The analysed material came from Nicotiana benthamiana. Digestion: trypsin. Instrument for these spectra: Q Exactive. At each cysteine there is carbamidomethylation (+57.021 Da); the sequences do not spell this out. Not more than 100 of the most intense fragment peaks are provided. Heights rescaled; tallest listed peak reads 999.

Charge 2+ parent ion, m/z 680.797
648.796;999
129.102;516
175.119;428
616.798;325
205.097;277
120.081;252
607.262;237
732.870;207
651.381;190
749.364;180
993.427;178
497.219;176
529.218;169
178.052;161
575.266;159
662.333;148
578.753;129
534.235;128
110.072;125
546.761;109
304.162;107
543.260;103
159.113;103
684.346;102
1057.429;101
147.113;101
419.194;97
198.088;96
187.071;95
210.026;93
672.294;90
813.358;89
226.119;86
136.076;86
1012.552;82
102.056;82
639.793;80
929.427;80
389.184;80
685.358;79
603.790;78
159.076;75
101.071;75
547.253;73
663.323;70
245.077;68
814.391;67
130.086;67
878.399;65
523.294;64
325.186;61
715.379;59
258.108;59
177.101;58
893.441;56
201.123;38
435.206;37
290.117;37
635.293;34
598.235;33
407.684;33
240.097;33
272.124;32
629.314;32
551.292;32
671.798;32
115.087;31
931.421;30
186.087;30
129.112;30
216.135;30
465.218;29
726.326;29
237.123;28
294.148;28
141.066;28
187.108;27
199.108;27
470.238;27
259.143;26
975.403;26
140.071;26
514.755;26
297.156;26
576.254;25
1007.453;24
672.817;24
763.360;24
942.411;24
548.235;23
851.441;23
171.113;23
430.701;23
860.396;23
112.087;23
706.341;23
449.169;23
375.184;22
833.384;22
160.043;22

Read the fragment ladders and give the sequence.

Precursor m/z 680.797, charge 2+, neutral mass 1359.579 Da.

Start at 19.018 (water plus a proton) and follow the y series from the C-terminus:
y1 175.119: +156.101 = R
y? 598.235: +423.116 = an unread stretch
y? 726.326: +128.091 = K
y? 813.358: +87.032 = S
y? 942.411: +129.053 = E
From the final y ion to the whole peptide (MH+): 418.18 = an unread stretch

Take a proton (1.007) as the start and read the b series from the N-terminus:
b2 205.097: +204.090 = a gap, perhaps F + G
b3 304.162: +99.065 = V
b4 419.194: +115.032 = D
b5 548.235: +129.041 = E
b7 763.360: +215.125 = a gap, perhaps K + S
b9 1057.429: +294.069 = tentatively M(+15.99) + M(+15.99)
Step from the final b ion to the whole peptide (MH+ - H2O): 285.15 = a gap, perhaps E + R, or V + W

Given the precursor mass, the b ion at 1057.429 and the y ion at 175.119 break bonds that are 129.05 apart: E

What the steps support is [gap 204.090]VDESK[gap 294.069]ER; they leave the rest open.

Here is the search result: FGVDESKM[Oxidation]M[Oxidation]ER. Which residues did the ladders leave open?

204.090 = FG (calculated 204.090)
294.069 = M[Oxidation]M[Oxidation] (calculated 294.071)
Calculated mass 1359.580 Da; observed 1359.579 Da.

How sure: high, 99%
Peak labels:
mz,ion
102.06,imm E
112.09,imm R-NH3
120.08,imm F
129.11,imm R
175.12,y1
177.10,a2
205.10,b2
272.12,internal-GVD
304.16,b3
419.19,b4
529.22,b9++
534.24,y4-CH4SO
548.24,b5
575.27,y10-CH4SO++
578.75,y9++
598.24,y4
607.26,y10++
648.80,prec-CH4SO++
662.33,y5-CH4SO
671.80,prec-H2O++
726.33,y5
749.36,y6-CH4SO
763.36,b7
813.36,y6
878.40,y7-CH4SO
942.41,y7
993.43,y8-CH4SO
1057.43,b9